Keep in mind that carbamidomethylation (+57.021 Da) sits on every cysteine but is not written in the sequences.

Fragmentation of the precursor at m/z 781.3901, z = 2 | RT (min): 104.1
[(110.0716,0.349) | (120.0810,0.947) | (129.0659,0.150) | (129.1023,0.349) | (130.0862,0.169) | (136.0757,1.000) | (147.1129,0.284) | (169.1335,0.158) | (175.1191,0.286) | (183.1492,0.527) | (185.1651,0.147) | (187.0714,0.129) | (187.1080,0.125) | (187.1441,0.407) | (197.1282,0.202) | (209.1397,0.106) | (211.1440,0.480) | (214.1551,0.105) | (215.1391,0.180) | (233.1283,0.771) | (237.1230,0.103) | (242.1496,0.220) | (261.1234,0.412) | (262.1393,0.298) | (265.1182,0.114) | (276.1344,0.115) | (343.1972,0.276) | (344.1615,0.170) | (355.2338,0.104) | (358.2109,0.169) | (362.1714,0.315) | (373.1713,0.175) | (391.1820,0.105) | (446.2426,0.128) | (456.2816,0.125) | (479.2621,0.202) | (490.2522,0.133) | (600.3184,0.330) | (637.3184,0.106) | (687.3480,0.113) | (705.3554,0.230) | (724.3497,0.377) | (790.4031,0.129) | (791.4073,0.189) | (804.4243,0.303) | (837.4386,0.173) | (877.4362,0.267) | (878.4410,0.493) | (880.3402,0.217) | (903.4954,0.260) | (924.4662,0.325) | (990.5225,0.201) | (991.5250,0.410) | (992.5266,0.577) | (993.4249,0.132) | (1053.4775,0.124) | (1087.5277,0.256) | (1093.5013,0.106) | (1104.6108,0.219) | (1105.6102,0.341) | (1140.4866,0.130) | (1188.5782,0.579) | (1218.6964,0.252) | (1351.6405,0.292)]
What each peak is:
| m/z | ion |
|---|---|
| 120.0810 | Imm-F |
| 129.1023 | y1-H2O |
| 130.0862 | y1-NH3 |
| 136.0757 | Imm-Y |
| 147.1129 | y1 |
| 183.1492 | a2 |
| 211.1440 | b2 |
| 262.1393 | y2 |
| 344.1615 | internal-PYT-H2O |
| 362.1714 | internal-PYT |
| 373.1713 | y3-H2O |
| 391.1820 | y3 |
| 490.2522 | y4 |
| 637.3184 | y5 |
| 724.3497 | y6 |
| 837.4386 | y7 |
| 924.4662 | y8 |
| 1087.5277 | y9 |
| 1188.5782 | y10 |
| 1351.6405 | y11 |
ID: IPYTYSISFVEDK
Estimated confidence: 99%
Modifications: none | Formula: C74H108N14O23 | Theoretical neutral mass: 1560.7712 Da | Backbone bonds with an ion: 11 of 12 | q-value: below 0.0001 | Taxon: Dicentrarchus labrax
Likely co-fragmented peptide: TLQLLLSANESTLR, 2+, precursor 779.94. Ions: y1 175.1191, b2 215.1391, b3 343.1972, b4 456.2816, y7 790.4031, y8 877.4362, y9 990.5225

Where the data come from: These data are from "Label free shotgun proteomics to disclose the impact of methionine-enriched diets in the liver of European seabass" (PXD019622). The sample material stems from Dicentrarchus labrax. European seabass juveniles were fed plant-based diets with four dietary methionine levels (0.77%, 1%, 1.36% and 1.66% w/w; 1% is the reference diet) for 85 days in triplicate tanks. Liver proteomes of three fish per tank (nine per diet) were compared by label-free shotgun proteomics to assess the hepatic response to methionine supplementation. Sample conditions: material: liver; time: 85 days of feeding. Enzymatic digestion was performed using trypsin. Data acquired on Q Exactive.